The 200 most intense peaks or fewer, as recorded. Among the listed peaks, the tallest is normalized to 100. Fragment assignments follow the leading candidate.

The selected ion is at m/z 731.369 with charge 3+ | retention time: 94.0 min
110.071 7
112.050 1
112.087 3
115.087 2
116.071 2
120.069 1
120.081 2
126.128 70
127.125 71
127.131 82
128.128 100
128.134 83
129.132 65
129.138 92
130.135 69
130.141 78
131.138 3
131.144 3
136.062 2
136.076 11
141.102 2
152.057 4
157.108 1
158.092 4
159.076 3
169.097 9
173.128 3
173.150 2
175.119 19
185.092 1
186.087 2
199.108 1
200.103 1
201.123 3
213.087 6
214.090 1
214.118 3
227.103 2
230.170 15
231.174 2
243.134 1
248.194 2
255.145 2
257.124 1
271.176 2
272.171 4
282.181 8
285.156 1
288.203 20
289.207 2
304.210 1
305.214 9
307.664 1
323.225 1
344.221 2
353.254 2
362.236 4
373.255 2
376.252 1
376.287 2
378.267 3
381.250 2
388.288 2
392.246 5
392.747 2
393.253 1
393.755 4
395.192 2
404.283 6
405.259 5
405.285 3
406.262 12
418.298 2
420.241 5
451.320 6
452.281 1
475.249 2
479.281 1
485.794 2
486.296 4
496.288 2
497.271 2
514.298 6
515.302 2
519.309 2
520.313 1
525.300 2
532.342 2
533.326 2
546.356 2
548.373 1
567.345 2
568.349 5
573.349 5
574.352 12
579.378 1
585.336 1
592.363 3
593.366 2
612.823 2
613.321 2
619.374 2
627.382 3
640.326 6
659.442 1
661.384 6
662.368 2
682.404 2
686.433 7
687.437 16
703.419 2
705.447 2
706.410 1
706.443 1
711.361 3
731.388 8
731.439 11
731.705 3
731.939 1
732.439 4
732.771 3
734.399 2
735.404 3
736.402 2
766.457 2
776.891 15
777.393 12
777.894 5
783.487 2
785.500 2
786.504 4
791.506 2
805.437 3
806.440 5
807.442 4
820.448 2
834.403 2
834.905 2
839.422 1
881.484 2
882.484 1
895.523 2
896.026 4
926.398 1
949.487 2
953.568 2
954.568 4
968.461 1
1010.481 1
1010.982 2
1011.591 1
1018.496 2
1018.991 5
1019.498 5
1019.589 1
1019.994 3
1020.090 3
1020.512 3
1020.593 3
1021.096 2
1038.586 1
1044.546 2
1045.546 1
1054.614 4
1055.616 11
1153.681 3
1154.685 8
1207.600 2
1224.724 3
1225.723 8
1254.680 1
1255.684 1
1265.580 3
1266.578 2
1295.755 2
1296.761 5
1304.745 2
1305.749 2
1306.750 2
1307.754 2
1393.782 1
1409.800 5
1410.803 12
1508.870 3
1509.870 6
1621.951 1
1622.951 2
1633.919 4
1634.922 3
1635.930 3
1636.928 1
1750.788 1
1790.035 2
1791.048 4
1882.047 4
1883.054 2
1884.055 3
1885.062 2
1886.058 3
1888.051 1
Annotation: y1 +R at 175.119, y2 +L at 288.203, y4 +PE at 514.298, y5 +I at 627.382, y6 +R at 783.487, y6++ at 392.246, y9++ +YYD at 612.823, y12++ +AQE at 776.891, y13++ +N[+0.9840] at 834.403, b1 +[+304.2071]-G at 362.236, b2 +Y at 525.300, b3 +N[+0.9840] at 640.326, b4 +A at 711.361, b5 +Q at 839.422, b6 +E at 968.461, y1-H2O at 157.108, y1-NH3 at 158.092, y2-NH3 at 271.176, y4-H2O at 496.288, y4-NH3 at 497.271, y6-NH3 at 766.457, y7-NH3 at 881.484, y8-NH3 at 1044.546, y9-NH3 at 1207.600, imm R-NH3 at 112.087, imm Y at 136.076, whole tag at 305.214, tag reporter at 126.128, tag reporter at 127.125, tag reporter at 127.131, tag reporter at 128.128, tag reporter at 128.134, tag reporter at 129.132, tag reporter at 129.138, tag reporter at 130.135, tag reporter at 130.141, tag reporter at 131.138, tag reporter at 131.144, y2 isotope at 289.207, y6++ isotope at 392.747, y4 isotope at 515.302, y9++ isotope at 613.321, y12++ isotope at 777.393, y12++ 2nd isotope at 777.894, y13++ isotope at 834.905, y7-NH3 isotope at 882.484, y8-NH3 isotope at 1045.546
Top hit: [+304.2071]-GYN[+0.9840]AQEYYDRIPELR
Assignment confidence: 99%
Cleavages seen: 11 of 14; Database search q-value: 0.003; Neutral mass: 2191.085 Da; Residues the ladder does not order: Y7-D9, P12-E13

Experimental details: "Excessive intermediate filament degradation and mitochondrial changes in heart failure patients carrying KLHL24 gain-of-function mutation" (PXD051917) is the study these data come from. Organism of origin: Homo sapiens. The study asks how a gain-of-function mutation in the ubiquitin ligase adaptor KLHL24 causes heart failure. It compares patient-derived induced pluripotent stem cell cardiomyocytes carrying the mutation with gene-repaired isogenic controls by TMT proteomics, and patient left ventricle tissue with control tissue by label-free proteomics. The enzyme used for digestion was trypsin. Fragmentation: HCD; instrument: Orbitrap Exploris 480.